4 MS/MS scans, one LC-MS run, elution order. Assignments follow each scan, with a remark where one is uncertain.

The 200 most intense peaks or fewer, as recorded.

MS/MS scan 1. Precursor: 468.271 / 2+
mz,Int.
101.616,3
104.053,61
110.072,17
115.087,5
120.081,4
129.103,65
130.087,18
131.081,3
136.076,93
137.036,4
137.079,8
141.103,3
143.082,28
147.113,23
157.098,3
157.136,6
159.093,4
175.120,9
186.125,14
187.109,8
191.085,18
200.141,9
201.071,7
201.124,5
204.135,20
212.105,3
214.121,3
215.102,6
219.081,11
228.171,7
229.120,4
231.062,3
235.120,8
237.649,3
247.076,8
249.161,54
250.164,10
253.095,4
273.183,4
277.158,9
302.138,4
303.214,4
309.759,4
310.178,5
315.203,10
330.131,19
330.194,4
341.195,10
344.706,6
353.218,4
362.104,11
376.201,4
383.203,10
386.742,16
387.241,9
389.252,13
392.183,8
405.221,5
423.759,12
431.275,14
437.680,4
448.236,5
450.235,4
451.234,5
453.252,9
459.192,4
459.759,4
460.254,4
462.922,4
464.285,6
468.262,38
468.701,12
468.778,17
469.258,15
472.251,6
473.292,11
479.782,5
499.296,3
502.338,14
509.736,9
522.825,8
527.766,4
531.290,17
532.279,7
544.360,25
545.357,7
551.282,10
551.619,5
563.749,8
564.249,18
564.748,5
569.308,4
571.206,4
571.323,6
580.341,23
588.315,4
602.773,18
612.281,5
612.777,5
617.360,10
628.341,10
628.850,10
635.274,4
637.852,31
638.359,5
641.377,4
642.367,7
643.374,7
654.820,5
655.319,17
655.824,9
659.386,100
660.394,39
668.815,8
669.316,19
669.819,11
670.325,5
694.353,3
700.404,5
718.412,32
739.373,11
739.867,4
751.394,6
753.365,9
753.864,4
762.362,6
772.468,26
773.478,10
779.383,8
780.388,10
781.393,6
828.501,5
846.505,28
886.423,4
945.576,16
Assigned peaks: 147.113: y1 +K, 303.214: y2 +R, 431.275: y3 +Q, 544.360: y4 +I, 659.386: y5 +D, 330.194: y5(2+), 772.468: y6 +L, 386.742: y6(2+), 277.158: b2 +YL, 392.183: b3 +D, 129.103: y1-H2O, 130.087: y1-NH3, 641.377: y5-H2O, 642.367: y5-NH3, 249.161: a2, 459.759: p-NH3(2+), 136.076: imm Y, 137.079: imm Y iso1, 250.164: a2 iso1, 387.241: y6(2+) iso1, 660.394: y5 iso1, 773.478: y6 iso1
Candidate: YLDIQRK
Posterior probability: 0.55
Close rivals: YLDLRQK, probability 0.20
Another sequence also explains some of the peaks.
Probably co-isolated: MDDVVKTDIGKGK/3 at m/z 469.25, with 204.135: y2, 247.076: b2, 362.104: b3, 389.252: y4, 502.338: y5, 617.360: y6, 718.412: y7, 846.505: y8, 945.576: y9

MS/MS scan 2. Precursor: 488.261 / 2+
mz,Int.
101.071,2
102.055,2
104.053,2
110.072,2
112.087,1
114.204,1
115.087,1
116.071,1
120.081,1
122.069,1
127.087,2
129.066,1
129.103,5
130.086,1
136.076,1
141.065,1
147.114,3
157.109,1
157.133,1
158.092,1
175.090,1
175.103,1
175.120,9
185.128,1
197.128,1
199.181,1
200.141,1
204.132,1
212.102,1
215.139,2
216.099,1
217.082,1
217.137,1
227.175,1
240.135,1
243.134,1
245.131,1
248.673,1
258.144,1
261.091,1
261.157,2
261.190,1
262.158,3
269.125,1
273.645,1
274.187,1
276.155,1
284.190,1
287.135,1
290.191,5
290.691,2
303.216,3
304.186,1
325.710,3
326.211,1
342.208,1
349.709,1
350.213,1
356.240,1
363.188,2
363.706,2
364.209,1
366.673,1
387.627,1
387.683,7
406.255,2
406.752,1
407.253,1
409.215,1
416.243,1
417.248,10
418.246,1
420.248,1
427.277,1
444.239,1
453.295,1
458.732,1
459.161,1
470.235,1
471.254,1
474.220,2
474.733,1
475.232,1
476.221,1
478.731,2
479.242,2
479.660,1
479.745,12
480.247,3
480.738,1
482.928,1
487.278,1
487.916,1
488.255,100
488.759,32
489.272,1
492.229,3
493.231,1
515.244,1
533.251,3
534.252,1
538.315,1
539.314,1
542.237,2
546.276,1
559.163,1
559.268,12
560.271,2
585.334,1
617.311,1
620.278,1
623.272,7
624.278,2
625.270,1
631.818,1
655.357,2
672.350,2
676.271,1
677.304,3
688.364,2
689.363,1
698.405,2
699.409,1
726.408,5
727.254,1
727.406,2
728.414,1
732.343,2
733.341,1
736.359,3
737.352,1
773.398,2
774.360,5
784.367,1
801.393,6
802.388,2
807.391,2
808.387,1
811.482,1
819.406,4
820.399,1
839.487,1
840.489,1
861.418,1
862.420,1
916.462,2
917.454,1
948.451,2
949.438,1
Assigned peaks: 175.120: y1 +R, 417.248: y3 +IE, 688.364: y6 +GVD, 819.406: y7 +M, 444.239: b4, 559.268: b5 +D, 672.350: b6 +I, 801.393: b7 +E, 157.109: y1-H2O, 158.092: y1-NH3, 287.135: y2-NH3, 515.244: y4-NH3, 542.237: b5-NH3, 784.367: b7-NH3, 416.243: a4, 773.398: a7, 479.745: p-NH3(2+), 488.255: p(2+), 102.055: imm E, 104.053: imm M, 112.087: imm R-NH3, 480.247: p-NH3(2+) iso1, 488.759: p(2+) iso1, 560.271: b5 iso1, 689.363: y6 iso1
Candidate: RMGVDIER
Posterior probability: 0.90
Close rivals: none close

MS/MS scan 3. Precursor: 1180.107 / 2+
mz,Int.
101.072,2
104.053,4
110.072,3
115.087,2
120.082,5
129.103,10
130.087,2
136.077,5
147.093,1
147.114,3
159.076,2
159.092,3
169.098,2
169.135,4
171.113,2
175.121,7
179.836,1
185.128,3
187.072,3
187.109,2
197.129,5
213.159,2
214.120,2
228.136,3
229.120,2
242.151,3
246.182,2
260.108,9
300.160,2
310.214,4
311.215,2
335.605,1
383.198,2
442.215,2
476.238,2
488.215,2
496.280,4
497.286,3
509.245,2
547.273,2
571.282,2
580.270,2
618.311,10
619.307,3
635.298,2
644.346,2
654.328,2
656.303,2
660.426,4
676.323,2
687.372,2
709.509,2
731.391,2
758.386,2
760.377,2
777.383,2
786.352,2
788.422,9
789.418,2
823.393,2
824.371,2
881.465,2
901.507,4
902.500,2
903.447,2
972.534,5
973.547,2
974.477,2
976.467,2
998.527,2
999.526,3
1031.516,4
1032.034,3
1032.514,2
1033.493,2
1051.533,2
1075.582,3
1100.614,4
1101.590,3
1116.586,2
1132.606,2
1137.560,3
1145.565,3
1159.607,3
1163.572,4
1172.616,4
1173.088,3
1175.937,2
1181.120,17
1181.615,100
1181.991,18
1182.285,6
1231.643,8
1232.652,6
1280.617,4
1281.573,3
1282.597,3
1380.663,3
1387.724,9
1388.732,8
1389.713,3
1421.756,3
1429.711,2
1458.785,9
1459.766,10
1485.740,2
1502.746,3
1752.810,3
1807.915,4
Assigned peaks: no ion series assigned
Candidate: no peptide assigned
Some peaks fit a peptide that may have been co-isolated: MQLDGGTTVAGVMQALGIAADDVK/2 at m/z 1181.10, with 147.114: y1, 246.182: y2, 260.108: b2, 476.238: y4, 488.215: b4, 547.273: y5, 618.311: y6, 731.391: y7, 972.534: y10, 1231.643: y12, 1387.724: y14

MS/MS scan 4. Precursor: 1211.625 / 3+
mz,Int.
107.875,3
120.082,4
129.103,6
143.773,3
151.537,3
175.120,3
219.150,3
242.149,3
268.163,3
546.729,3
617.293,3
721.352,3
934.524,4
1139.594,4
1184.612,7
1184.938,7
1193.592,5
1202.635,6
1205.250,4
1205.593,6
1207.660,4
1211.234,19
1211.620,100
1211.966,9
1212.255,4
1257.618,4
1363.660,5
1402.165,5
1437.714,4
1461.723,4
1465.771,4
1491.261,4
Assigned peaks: no ion series assigned
Candidate: no confident match

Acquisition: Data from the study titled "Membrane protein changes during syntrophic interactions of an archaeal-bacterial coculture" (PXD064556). Species in the dataset: Nitratidesulfovibrio vulgaris str. Hildenborough and Methanococcus maripaludis S2. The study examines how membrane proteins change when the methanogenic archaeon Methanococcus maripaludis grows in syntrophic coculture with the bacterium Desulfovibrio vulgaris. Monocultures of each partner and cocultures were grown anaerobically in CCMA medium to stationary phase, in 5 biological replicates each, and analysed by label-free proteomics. Sample details: material: whole cells; medium: CCMA medium, anaerobic, 37 °C; time: stationary phase. The protease here was trypsin. Setup: Orbitrap Exploris 480, HCD.